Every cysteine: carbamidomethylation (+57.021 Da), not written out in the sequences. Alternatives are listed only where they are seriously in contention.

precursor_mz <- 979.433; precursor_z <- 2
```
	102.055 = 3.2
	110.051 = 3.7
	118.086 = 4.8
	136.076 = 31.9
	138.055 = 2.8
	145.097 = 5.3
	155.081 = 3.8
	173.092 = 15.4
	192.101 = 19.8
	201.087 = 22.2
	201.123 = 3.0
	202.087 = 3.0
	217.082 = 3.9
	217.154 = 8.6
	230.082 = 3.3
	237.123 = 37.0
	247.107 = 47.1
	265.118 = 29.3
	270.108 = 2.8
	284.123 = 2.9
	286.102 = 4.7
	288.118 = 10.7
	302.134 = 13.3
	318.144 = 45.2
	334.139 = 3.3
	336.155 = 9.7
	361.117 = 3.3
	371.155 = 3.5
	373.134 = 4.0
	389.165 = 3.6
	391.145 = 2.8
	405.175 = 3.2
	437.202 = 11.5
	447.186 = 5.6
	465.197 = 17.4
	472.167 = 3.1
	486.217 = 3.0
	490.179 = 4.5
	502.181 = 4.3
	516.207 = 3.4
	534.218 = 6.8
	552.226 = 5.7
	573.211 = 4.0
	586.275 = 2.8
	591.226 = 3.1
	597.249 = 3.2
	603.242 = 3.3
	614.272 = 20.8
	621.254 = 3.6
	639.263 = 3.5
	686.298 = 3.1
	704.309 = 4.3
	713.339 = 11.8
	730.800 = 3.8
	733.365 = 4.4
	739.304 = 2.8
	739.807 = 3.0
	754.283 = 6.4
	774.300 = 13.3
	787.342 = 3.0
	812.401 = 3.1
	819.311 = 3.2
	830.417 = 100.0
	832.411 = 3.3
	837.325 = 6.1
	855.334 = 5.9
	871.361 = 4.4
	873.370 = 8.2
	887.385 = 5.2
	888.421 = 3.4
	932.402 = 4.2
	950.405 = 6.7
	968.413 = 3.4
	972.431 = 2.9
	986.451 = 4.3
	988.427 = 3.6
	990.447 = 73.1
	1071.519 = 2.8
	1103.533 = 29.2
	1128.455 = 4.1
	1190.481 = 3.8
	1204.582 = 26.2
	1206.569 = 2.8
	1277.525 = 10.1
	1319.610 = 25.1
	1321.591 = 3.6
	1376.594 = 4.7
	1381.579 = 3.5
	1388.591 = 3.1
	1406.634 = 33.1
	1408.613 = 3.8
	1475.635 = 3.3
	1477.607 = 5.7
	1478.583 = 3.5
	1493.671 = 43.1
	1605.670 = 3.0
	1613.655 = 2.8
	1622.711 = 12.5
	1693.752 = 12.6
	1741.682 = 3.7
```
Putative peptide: YTAESSDTLCPRCAEVV
P(correct): 99%
Mods: only the fixed ones
Molecular formula: C80H128N22O31S2
Monoisotopic mass: 1956.8557 Da
Matched intensity: 79%
Bonds covered: 12 of 16
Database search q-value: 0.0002
Source protein: Isoleucine--tRNA ligase, mitochondrial (IARS2, Q9NSE4)
Measured neutral mass: 1956.851 Da
Specificity: one end was not made by the enzyme
Order not fixed by the main ion series: Y1-T2, R12-E15
Fragment ions: 102.055 imm. E; 118.086 y1; 136.076 imm. Y; 145.097 int. TA-CO; 155.081 int. TA-H2O; 173.092 int. TA; 201.087 int. AE; 202.087 int. AE isotope; 217.082 int. ES; 217.154 y2; 237.123 a2; 247.107 b2-H2O; 265.118 b2; 270.108 int. AES-H2O; 284.123 int. TAE-H2O; 288.118 int. AES; 302.134 int. TAE; 318.144 b3-H2O; 336.155 b3; 361.117 int. CAE; 389.165 int. TAES; 391.145 int. SSDT; 437.202 a4; 447.186 b4-H2O; 465.197 b4; 534.218 b5-H2O; 552.226 b5; 614.272 int. PRCAE; 621.254 b6-H2O; 639.263 b6; 713.339 int. PRCAEV; 733.365 y6; 754.283 b7; 812.401 y7-H2O; 830.417 y7; 837.325 b8-H2O; 855.334 b8; 871.361 b15²⁺; 950.405 b9-H2O; 968.413 b9; 972.431 y8-H2O; 990.447 y8; 1103.533 y9; 1128.455 b10; 1204.582 y10; 1319.610 y11; 1406.634 y12; 1493.671 y13; 1605.670 y14-NH3; 1622.711 y14; 1693.752 y15

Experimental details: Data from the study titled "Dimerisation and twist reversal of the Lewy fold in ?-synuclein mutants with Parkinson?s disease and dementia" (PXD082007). The sample under study is from Homo sapiens. Conditions of this sample: material: brain; extract: sarkosyl-insoluble fraction; method: label-free LC-MS/MS, Q Exactive Plus. The enzyme used for digestion was trypsin. The experiment used HCD for fragmentation.